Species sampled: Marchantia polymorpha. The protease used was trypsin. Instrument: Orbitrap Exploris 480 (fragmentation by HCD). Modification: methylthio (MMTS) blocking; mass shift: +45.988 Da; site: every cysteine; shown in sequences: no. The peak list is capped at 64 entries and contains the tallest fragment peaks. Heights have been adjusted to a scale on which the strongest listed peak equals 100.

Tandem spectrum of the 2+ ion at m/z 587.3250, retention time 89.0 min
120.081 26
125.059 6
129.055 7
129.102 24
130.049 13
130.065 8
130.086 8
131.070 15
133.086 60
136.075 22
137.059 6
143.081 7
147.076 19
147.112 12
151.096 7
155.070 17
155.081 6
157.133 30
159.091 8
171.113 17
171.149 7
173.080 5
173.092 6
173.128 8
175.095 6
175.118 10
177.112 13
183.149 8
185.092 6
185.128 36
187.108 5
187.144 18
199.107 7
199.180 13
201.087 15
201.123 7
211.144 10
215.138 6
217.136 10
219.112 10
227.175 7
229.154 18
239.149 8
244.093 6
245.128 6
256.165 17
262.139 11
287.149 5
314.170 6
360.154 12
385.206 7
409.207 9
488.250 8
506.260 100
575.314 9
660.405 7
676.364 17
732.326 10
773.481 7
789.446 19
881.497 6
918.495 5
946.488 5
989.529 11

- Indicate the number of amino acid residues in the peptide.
  Length: 11 residues.

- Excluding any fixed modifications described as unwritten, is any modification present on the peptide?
  Negative.

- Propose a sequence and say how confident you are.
  LAAELGIPFDK (probable, 90%)

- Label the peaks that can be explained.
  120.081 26 imm F
125.059 6 unknown
129.055 7 unknown
129.102 24 y1-H2O
130.049 13 unknown
130.065 8 unknown
130.086 8 y1-NH3
131.070 15 unknown
133.086 60 unknown
136.075 22 unknown
137.059 6 unknown
143.081 7 unknown
147.076 19 unknown
147.112 12 y1
151.096 7 unknown
155.070 17 unknown
155.081 6 unknown
157.133 30 a2
159.091 8 unknown
171.113 17 unknown
171.149 7 unknown
173.080 5 unknown
173.092 6 unknown
173.128 8 unknown
175.095 6 unknown
175.118 10 unknown
177.112 13 unknown
183.149 8 unknown
185.092 6 unknown
185.128 36 b2
187.108 5 unknown
187.144 18 unknown
199.107 7 unknown
199.180 13 unknown
201.087 15 unknown
201.123 7 unknown
211.144 10 unknown
215.138 6 unknown
217.136 10 unknown
219.112 10 unknown
227.175 7 unknown
229.154 18 unknown
239.149 8 unknown
244.093 6 unknown
245.128 6 unknown
256.165 17 b3
262.139 11 y2
287.149 5 unknown
314.170 6 int(AEL)
360.154 12 int(PFD)
385.206 7 b4
409.207 9 y3
488.250 8 y4-H2O
506.260 100 y4
575.314 9 unknown
660.405 7 unknown
676.364 17 y6
732.326 10 unknown
773.481 7 unknown
789.446 19 y7
881.497 6 unknown
918.495 5 y8
946.488 5 unknown
989.529 11 y9

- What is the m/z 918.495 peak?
  The identity of the m/z 918.495 peak is y8: the last 8 residues (ELGIPFDK), charge 1+.

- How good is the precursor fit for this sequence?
  The theoretical m/z is 587.3293, which gives an error of -7.4 ppm.